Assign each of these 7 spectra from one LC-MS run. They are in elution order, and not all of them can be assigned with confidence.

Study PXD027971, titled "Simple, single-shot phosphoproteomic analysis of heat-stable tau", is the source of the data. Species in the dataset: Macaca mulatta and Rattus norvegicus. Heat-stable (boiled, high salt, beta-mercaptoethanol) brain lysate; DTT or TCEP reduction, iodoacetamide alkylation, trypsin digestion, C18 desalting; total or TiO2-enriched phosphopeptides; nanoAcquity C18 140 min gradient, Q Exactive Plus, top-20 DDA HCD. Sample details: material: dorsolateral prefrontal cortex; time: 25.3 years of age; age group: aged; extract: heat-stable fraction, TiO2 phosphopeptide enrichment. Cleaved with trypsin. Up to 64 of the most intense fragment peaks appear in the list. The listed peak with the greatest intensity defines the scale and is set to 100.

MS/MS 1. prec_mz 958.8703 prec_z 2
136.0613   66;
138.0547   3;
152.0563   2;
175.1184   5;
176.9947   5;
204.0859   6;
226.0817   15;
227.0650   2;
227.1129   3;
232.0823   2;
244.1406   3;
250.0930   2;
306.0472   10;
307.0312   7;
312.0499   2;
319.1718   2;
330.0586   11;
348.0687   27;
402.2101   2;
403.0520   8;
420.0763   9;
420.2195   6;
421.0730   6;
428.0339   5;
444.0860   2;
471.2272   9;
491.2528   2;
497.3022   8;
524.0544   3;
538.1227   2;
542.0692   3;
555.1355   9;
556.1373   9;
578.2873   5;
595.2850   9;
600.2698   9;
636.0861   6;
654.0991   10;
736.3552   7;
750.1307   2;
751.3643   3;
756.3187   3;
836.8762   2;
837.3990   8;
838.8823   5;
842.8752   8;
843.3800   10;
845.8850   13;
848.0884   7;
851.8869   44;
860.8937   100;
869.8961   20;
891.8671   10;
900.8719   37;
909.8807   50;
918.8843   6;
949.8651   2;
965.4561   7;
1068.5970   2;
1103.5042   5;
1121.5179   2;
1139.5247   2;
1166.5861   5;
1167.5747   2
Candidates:
1) SRTGS[+79.9663]ESS[+79.9663]QTGTSATSGR | 55%
2) SRTGS[+79.9663]ES[+79.9663]SQTGTSATSGR | 30%
3) SRT[+79.9663]GSESS[+79.9663]QTGTSATSGR | 5%
Matched peaks (best match): 175.12 [y1 +R] | 319.17 [y3 +SG] | 420.22 [y4 +T] | 491.25 [y5 +A] | 578.29 [y6 +S] | 736.36 [y8 +GT] | 837.40 [y9 +T] | 965.46 [y10 +Q] | 244.14 [b2 +SR] | 402.21 [b4 +TG] | 1121.52 [y12-H3PO4] | 227.11 [b2-NH3] | 471.23 [b5-H3PO4] | 600.27 [b6-H3PO4] | 909.88 [prec-H3PO4++] | 949.87 [prec-H2O++]

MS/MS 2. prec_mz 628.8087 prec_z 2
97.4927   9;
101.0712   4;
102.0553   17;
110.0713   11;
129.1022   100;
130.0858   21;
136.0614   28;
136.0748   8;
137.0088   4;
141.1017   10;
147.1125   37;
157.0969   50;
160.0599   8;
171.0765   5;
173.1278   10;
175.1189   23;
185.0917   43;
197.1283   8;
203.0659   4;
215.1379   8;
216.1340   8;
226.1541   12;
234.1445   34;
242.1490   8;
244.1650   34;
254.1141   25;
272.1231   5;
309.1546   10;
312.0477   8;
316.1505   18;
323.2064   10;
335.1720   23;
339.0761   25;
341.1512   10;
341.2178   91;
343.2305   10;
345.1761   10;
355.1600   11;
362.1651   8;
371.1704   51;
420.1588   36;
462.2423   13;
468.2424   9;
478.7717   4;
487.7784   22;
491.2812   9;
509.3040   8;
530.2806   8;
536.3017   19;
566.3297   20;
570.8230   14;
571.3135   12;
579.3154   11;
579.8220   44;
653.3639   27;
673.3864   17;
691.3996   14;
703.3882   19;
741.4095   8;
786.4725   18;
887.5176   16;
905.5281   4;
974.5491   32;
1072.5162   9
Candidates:
1) SPSTIS[+79.9663]LKESK | 65%
2) SPST[+79.9663]ISLKESK | 20%
3) SPS[+79.9663]TISLKESK | 15%
Matched peaks (best match): 147.11 [y1 +K] | 234.14 [y2 +S] | 491.28 [y4 +KE] | 1072.52 [y9] | 185.09 [b2 +SP] | 272.12 [b3 +S] | 129.10 [y1-H2O] | 130.09 [y1-NH3] | 216.13 [y2-H2O] | 345.18 [y3-H2O] | 673.39 [y6-H3PO4] | 786.47 [y7-H3PO4] | 887.52 [y8-H3PO4] | 974.55 [y9-H3PO4] | 487.78 [y9-H3PO4++] | 536.30 [y10-H3PO4++] | 254.11 [b3-H2O] | 355.16 [b4-H2O] | 468.24 [b5-H2O] | 157.10 [a2] | 579.82 [prec-H3PO4++] | 102.06 [immonium E]

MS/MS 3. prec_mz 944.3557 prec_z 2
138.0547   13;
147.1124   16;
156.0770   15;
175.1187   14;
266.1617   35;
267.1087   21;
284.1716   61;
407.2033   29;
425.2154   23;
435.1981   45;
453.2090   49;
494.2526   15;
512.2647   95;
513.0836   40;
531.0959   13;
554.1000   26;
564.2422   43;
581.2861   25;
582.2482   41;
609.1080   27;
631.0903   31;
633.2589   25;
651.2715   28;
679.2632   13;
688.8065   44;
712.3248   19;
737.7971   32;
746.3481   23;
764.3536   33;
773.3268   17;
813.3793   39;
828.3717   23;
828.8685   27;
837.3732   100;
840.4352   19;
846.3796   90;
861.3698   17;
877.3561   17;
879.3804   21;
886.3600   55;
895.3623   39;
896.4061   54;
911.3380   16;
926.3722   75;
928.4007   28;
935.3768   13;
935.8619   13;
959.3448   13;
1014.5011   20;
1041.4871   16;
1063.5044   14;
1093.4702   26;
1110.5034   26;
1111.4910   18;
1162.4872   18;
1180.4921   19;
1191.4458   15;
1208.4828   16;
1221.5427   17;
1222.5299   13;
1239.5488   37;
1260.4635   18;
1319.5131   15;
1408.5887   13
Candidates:
1) ESVHES[+79.9663]IDTMS[+79.9663]PMHK | 99%
Modifications: phosphorylation on S6 and phosphorylation on S11
Precursor mass error: -0.7 ppm
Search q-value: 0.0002
Matched peaks: 147.11 [y1 +K] | 284.17 [y2 +H] | 512.26 [y4 +PM] | 679.26 [y5 +S[+79.9663]] | 453.21 [b4] | 582.25 [b5 +E] | 266.16 [y2-H2O] | 494.25 [y4-H2O] | 581.29 [y5-H3PO4] | 712.32 [y6-H3PO4] | 813.38 [y7-H3PO4] | 928.40 [y8-H3PO4] | 1041.49 [y9-H3PO4] | 1208.48 [y10-H3PO4] | 737.80 [y12-H3PO4++] | 435.20 [b4-H2O] | 564.24 [b5-H2O] | 651.27 [b6-H3PO4] | 764.35 [b7-H3PO4] | 879.38 [b8-H3PO4] | 959.34 [b8-H2O] | 1191.45 [b10-H2O] | 425.22 [a4] | 895.36 [prec-H3PO4++]

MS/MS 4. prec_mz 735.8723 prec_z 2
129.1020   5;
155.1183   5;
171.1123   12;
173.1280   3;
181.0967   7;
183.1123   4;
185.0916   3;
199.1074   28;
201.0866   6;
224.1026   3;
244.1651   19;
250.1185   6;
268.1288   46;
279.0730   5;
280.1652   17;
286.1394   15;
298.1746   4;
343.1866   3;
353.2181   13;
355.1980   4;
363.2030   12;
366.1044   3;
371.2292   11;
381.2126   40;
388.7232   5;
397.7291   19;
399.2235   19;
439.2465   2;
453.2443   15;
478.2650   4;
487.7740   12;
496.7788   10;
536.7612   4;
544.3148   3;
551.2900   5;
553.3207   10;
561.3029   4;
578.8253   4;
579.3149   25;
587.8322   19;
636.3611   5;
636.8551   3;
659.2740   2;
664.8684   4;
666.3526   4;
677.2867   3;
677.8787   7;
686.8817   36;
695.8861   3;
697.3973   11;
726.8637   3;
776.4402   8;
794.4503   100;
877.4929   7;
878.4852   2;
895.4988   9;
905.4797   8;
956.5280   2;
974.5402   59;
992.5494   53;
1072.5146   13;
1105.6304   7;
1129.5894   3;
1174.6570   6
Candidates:
1) TPSLPT[+79.9663]PPAREPK | 90%
2) TPS[+79.9663]LPTPPAREPK | 5%
Modifications: phosphorylation on T6
Precursor mass error: +1.4 ppm
Source protein: Microtubule-associated protein tau (MAPT, P57786)
Matched peaks (best match): 244.17 [y2 +PK] | 697.40 [y6] | 794.45 [y7 +P] | 397.73 [y7++] | 1072.51 [y9 +PT[+79.9663]] | 536.76 [y9++] | 199.11 [b2 +TP] | 286.14 [b3 +S] | 399.22 [b4 +L] | 677.29 [b6 +PT[+79.9663]] | 129.10 [y1-H2O] | 355.20 [y3-H2O] | 776.44 [y7-H2O] | 388.72 [y7-H2O++] | 877.49 [y8-H3PO4] | 439.25 [y8-H3PO4++] | 974.54 [y9-H3PO4] | 487.77 [y9-H3PO4++] | 544.31 [y10-H3PO4++] | 1174.66 [y11-H3PO4] | 587.83 [y11-H3PO4++] | 636.36 [y12-H3PO4++] | 181.10 [b2-H2O] | 268.13 [b3-H2O] | 381.21 [b4-H2O] | 478.27 [b5-H2O] | 579.31 [b6-H3PO4] | 659.27 [b6-H2O] | 1129.59 [b11-H3PO4] | 171.11 [a2] | 371.23 [a4] | 686.88 [prec-H3PO4++] | 726.86 [prec-H2O++] | 185.09 [internal-PS] | 279.07 [internal-PT[+79.9663]] | 280.17 [internal-PSL-H2O] | 298.17 [internal-PSL] | 551.29 [internal-PPARE]

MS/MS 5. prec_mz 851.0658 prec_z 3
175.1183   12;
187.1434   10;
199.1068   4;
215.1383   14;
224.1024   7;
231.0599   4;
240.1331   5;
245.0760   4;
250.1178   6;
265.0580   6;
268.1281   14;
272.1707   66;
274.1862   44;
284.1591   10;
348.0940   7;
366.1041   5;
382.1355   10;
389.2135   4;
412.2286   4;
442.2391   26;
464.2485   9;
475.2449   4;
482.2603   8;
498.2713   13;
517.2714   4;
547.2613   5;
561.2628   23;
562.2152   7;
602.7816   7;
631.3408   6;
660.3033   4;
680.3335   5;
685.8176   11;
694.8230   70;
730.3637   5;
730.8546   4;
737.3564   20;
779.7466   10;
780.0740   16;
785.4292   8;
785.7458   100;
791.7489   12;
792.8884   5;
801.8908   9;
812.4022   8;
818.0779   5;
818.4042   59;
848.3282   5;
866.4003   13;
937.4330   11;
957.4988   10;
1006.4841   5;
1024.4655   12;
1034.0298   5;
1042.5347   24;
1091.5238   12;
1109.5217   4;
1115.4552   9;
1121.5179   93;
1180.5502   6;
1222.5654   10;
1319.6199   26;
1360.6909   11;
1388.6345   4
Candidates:
1) ARVDHGAEIITQS[+79.9663]PGRSSVAS[+79.9663]PR | 75%
2) ARVDHGAEIIT[+79.9663]QSPGRSSVAS[+79.9663]PR | 10%
Matched peaks (best match): 175.12 [y1 +R] | 272.17 [y2 +P] | 547.26 [y10++] | 442.24 [b4] | 475.24 [b9++] | 412.23 [y4-H3PO4] | 498.27 [y10-H3PO4++] | 1006.48 [y19-H3PO4++] | 1360.69 [b13-H3PO4] | 1091.52 [b21-H3PO4++] | 818.40 [prec-H3PO4+++]

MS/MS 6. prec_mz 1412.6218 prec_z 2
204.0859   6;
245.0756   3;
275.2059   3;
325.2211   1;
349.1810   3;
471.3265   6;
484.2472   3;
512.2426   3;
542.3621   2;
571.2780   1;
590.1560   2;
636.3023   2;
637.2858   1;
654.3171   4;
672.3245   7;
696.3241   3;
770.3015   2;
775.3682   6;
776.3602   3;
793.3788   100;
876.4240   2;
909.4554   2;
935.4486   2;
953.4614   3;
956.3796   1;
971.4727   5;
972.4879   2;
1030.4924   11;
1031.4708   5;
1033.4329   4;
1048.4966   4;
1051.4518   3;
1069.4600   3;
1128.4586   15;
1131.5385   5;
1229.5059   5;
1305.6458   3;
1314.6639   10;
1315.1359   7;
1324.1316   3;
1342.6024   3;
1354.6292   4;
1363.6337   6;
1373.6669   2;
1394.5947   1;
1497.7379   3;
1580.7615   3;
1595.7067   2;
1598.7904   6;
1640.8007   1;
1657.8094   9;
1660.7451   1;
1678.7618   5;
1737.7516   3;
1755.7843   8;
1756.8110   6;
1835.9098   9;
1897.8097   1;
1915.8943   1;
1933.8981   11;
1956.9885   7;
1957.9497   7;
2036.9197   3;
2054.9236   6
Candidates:
1) AGKSGTST[+79.9663]PTTPGSTAITPGT[+79.9663]PPSYSSR | 40%
2) AGKS[+79.9663]GTSTPTTPGSTAITPGT[+79.9663]PPSYSSR | 25%
3) AGKSGTS[+79.9663]TPTTPGSTAITPGT[+79.9663]PPSYSSR | 15%
4) AGKSGT[+79.9663]STPTTPGSTAITPGT[+79.9663]PPSYSSR | 10%
Matched peaks (best match): 349.18 [y3 +SSR] | 512.24 [y4 +Y] | 696.32 [y6 +PS] | 793.38 [y7 +P] | 1128.46 [y10 +PGT[+79.9663]] | 1229.51 [y11 +T] | 1342.60 [y12 +I] | 1755.78 [y17] | 2054.92 [y20 +PTT] | 770.30 [b8] | 1069.46 [b11 +PTT] | 1595.71 [b17] | 775.37 [y7-H2O] | 776.36 [y7-NH3] | 876.42 [y8-H3PO4] | 956.38 [y8-H2O] | 1030.49 [y10-H3PO4] | 1131.54 [y11-H3PO4] | 1657.81 [y17-H3PO4] | 1737.75 [y17-H2O] | 2036.92 [y20-H2O] | 484.25 [b6-H2O] | 571.28 [b7-H2O] | 672.32 [b8-H3PO4] | 971.47 [b11-H3PO4] | 1051.45 [b11-H2O] | 1497.74 [b17-H3PO4] | 1598.79 [b18-H3PO4] | 1678.76 [b18-H2O] | 1933.90 [b21-H3PO4] | 1363.63 [prec-H3PO4++]

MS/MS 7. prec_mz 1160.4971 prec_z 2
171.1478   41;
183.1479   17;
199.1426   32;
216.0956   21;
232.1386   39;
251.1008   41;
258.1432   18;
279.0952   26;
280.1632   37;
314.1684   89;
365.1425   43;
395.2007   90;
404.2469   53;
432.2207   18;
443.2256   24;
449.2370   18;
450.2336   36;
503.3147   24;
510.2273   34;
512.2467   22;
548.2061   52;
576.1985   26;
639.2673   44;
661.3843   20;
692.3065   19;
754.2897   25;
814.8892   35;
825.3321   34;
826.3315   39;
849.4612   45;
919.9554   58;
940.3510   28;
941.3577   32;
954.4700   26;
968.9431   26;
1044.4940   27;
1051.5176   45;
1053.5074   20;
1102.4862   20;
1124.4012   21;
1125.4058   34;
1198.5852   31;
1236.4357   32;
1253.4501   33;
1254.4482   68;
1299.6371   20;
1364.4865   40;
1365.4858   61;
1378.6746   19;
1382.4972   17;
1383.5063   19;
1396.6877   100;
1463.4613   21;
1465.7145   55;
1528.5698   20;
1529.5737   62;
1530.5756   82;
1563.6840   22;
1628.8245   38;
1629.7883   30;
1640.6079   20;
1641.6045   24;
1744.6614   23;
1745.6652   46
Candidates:
1) ESS[+79.9663]PLYS[+79.9663]PTFSDSTSAVKEK | 75%
2) ES[+79.9663]SPLYS[+79.9663]PTFSDSTSAVKEK | 15%
Matched peaks (best match): 404.25 [y3 +KEK] | 503.31 [y4 +V] | 661.38 [y6 +SA] | 849.46 [y8 +ST] | 1051.52 [y10 +SD] | 1198.59 [y11 +F] | 1299.64 [y12 +T] | 1396.69 [y13 +P] | 1563.68 [y14 +S[+79.9663]] | 968.94 [y17++ +PLY] | 258.14 [y2-H2O] | 1378.67 [y13-H2O] | 1465.71 [y14-H3PO4] | 814.89 [y15-H3PO4++] | 919.96 [y17-H3PO4++] | 576.20 [b5-H2O]